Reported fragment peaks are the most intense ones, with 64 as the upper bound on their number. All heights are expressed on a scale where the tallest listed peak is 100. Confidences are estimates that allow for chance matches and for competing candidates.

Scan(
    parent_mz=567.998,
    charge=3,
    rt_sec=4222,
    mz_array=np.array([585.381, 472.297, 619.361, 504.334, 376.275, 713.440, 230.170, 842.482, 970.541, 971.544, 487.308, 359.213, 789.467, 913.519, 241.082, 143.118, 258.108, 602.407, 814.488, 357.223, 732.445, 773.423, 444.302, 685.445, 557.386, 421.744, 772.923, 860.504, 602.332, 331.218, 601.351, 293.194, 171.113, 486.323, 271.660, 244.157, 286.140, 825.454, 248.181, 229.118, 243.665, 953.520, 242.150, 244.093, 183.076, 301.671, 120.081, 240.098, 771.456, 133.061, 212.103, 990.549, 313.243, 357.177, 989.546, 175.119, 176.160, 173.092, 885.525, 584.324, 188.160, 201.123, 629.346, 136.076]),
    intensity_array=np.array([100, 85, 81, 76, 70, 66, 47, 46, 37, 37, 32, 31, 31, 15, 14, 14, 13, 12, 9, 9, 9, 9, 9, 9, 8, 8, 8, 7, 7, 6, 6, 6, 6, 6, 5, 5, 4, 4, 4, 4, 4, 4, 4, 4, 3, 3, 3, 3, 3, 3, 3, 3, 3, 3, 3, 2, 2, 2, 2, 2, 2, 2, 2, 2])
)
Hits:
1. (+229.16)-ELLQEAGLDQK(+229.16), 0.99
Chemical formula: C69[13C]8H130N16[15N]2O24
Monoisotopic mass: 1700.9714 Da
Share of listed intensity explained: 89%
Measured neutral mass: 1700.972 Da
Residues whose order the peaks leave open: none
Assigned peaks:
143.118  GL-CO internal
171.113  GL internal
201.123  LD-CO internal
229.118  LD internal
230.170  cleaved tag
240.098  QE-H2O internal
242.150  LQ internal
244.093  DQ internal
244.157  y2-NH3++
258.108  QE internal
286.140  GLD internal
301.671  y3-NH3++
331.218  a1
357.177  LDQ internal
359.213  b1
376.275  y1
444.302  a2
472.297  b2
486.323  y2-H2O
487.308  y2-NH3
504.334  y2
557.386  a3
585.381  b3
601.351  y3-H2O
602.332  y3-NH3
619.361  y3
685.445  a4
713.440  b4
732.445  y4
771.456  y5-H2O
789.467  y5
814.488  a5
825.454  b5-NH3
842.482  b5
860.504  y6
885.525  a6
913.519  b6
953.520  b7-NH3
970.541  b7
971.544  y7-H2O
989.546  y7
990.549  y7 isotope

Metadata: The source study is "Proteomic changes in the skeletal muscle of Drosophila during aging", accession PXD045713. The sample was prepared from Drosophila melanogaster. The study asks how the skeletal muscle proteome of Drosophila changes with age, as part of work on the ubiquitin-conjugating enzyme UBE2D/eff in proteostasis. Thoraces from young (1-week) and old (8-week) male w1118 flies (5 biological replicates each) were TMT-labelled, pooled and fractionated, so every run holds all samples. Thoraces (50 per sample) homogenised in 8 M urea, LysC/trypsin digestion, TMT 10-plex labelling, pooled, basic pH reverse-phase fractionation, acidic pH C18 nanoLC-MS/MS on Orbitrap Fusion, data-dependent HCD. Sample details: run type: fraction series; strain: w1118; material: thorax (skeletal muscle), male; mixed conditions: age 1 week and 8 weeks; fraction: 13. Proteolysis: trypsin. Instrument: Orbitrap Fusion; fragmentation: HCD.